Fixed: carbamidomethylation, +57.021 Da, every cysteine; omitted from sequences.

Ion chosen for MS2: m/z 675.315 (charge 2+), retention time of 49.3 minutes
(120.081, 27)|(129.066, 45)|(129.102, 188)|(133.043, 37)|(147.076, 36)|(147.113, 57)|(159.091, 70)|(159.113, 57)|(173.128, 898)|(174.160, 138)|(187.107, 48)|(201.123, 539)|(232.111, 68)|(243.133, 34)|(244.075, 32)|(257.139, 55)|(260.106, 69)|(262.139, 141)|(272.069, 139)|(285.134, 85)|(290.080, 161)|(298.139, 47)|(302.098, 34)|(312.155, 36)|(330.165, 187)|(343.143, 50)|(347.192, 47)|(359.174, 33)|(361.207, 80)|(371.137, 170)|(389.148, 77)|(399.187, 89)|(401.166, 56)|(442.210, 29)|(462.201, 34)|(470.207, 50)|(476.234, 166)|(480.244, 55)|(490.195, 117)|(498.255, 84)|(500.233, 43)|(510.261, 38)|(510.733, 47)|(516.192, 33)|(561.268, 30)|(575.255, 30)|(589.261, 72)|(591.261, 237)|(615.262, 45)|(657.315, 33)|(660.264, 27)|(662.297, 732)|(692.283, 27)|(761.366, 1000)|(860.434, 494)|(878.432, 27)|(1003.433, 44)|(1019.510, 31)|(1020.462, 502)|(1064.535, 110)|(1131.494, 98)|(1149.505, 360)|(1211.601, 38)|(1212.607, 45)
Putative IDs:
  SLECVVADDVDK [very high, 99%]
Calculated monoisotopic mass: 1348.6180 Da
Explained intensity: 82%
Bond coverage: 10 of 11
Source protein: pH-responsive protein 1 (PHR1, P43076)
Protein's organism: Candida albicans
Order not fixed by the main ion series: S1-L2
Peak annotations: 147.113 [y1 +K] | 262.139 [y2 +D] | 361.207 [y3 +V] | 476.234 [y4 +D] | 591.261 [y5 +D] | 662.297 [y6 +A] | 761.366 [y7 +V] | 860.434 [y8 +V] | 1020.462 [y9 +C] | 510.733 [y9^2] | 1149.505 [y10 +E] | 575.255 [y10^2] | 201.123 [b2 +SL] | 330.165 [b3 +E] | 490.195 [b4 +C] | 589.261 [b5 +V] | 129.102 [y1-H2O] | 1003.433 [y9-NH3] | 1131.494 [y10-H2O] | 312.155 [b3-H2O] | 173.128 [a2] | 462.201 [a4] | 561.268 [a5] | 232.111 [int CV-CO] | 243.133 [int LE] | 260.106 [int CV] | 272.069 [int EC-H2O] | 290.080 [int EC] | 302.098 [int ADD] | 359.174 [int CVV] | 371.137 [int ECV-H2O] | 389.148 [int ECV] | 401.166 [int VADD] | 133.043 [C(cam) immonium]

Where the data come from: Material from Candida albicans was analysed. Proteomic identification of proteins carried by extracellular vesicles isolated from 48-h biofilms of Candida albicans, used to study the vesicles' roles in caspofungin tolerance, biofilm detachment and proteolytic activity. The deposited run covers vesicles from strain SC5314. Sample details: strain: SC5314; material: biofilm-derived extracellular vesicles; medium: RPMI 1640 with HEPES; time: 48 h biofilm growth. Proteins were digested with trypsin. These spectra were measured on Q Exactive HF.